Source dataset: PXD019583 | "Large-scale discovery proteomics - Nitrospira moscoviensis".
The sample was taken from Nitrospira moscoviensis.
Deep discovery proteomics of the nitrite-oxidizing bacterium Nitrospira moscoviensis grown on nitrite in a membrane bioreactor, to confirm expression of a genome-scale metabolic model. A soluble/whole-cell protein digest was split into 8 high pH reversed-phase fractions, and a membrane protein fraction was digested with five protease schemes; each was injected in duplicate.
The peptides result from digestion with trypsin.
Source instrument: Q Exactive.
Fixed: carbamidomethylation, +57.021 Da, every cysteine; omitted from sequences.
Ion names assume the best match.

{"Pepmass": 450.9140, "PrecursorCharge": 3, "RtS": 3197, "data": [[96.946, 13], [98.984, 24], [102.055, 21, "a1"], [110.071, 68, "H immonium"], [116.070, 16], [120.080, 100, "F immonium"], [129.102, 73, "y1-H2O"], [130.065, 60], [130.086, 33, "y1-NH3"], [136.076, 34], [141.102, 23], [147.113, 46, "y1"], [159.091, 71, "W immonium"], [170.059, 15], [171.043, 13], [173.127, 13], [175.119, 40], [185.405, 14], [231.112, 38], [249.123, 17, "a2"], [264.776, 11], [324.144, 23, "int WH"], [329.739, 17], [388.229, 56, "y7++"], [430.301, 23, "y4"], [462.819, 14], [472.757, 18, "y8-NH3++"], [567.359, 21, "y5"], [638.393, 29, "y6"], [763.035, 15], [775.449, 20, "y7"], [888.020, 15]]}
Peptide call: EFIWHAHLGLK
Assignment confidence: 0.99
Alternatives: nothing close
Mass error: -3.2 ppm; Backbone bonds with an ion: 5 of 10; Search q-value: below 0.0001; Protein: Uncharacterized protein (NITMOv2_1741, A0A0K2GB14); Location: 139-149; Stretches of unproven order: E1-W4, L8-L10